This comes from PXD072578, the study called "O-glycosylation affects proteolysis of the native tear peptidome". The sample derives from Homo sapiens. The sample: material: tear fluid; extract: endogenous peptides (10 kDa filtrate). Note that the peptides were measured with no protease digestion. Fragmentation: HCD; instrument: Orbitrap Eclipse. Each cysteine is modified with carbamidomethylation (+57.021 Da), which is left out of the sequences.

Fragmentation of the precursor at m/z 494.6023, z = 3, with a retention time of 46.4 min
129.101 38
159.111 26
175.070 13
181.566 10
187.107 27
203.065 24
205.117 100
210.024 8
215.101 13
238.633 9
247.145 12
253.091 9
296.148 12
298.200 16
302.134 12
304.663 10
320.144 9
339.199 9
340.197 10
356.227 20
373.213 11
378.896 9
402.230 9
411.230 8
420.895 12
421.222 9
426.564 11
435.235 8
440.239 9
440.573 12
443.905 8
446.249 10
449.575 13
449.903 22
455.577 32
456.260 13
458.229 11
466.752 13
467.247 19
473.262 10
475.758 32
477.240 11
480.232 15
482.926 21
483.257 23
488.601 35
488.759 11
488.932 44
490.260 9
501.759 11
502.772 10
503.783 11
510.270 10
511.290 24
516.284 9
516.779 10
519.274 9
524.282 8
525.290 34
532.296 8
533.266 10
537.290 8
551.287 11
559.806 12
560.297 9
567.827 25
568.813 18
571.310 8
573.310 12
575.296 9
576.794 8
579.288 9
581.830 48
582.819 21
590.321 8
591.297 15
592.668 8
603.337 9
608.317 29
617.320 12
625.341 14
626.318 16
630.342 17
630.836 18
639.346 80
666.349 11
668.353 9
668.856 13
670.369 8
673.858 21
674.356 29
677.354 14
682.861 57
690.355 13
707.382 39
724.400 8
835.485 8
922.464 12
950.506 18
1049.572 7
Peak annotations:
175.070	DS-28 internal
187.107	y2-18
203.065	DS internal
205.117	y2
215.101	DV internal
238.633	b5-17(2+)
247.145	b5(2+)
253.091	HD internal
296.148	b6-17(2+)
302.134	y3-18
304.663	b6(2+)
320.144	y3
339.199	b4-17
356.227	b4
466.752	b9-18(2+)
467.247	b9-17(2+)
475.758	b9(2+)
488.601	precursor-18(3+)
488.932	precursor-17(3+)
516.284	b10-18(2+)
516.779	b10-17(2+)
525.290	b10(2+)
532.296	y5
581.830	b11(2+)
608.317	b6
630.342	b12-18(2+)
630.836	b12-17(2+)
639.346	b12(2+)
668.353	y13-18(2+)
668.856	y13-18(2+) iso1
673.858	b13-18(2+)
674.356	b13-17(2+)
677.354	y13(2+)
682.861	b13(2+)
690.355	b7-17
707.382	b7
835.485	b8
950.506	b9
1049.572	b10
Candidate peptides:
#1 KGAVHDVKDVLDSV (confidence 99%)
Elemental formula: C64H108N18O22 | Precursor mass error: -2.3 ppm | Bond coverage: 11 of 13 | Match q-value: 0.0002 | Protein's organism: Homo sapiens